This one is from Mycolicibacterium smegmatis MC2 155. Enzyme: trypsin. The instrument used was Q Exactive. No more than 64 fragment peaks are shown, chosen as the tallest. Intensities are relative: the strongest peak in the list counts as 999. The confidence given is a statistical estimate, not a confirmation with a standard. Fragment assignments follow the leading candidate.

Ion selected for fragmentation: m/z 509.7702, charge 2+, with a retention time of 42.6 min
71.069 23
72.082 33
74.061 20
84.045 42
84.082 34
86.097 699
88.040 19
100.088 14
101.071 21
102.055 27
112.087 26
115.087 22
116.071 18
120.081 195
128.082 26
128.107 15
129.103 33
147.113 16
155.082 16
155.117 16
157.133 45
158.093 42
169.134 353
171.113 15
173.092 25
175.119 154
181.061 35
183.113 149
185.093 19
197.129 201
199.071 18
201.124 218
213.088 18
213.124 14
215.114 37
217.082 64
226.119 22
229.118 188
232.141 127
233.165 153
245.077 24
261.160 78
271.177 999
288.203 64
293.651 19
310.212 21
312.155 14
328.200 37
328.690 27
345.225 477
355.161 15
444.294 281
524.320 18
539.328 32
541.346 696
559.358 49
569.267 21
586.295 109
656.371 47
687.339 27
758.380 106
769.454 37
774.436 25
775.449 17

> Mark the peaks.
[(175.12, "y1"), (232.14, "y2"), (586.30, "y5"), (293.65, "y5 2+"), (687.34, "y6"), (758.38, "y7"), (261.16, "b2"), (158.09, "y1-NH3"), (215.11, "y2-NH3"), (569.27, "y5-NH3"), (233.17, "a2"), (355.16, "internal PQE"), (74.06, "imm(T)"), (84.05, "imm(E-H2O)"), (86.10, "imm(L/I)"), (101.07, "imm(Q)"), (102.06, "imm(E)"), (112.09, "imm(R-NH3)"), (120.08, "imm(F)")]

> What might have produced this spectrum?
LFATPQEGR
ID confidence: very strong

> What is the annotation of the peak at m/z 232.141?
The peak at m/z 232.141 is assigned to y2, which represents the last 2 residues (GR), charge 1+.

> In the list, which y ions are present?
y1, y2, y5, y6 and y7.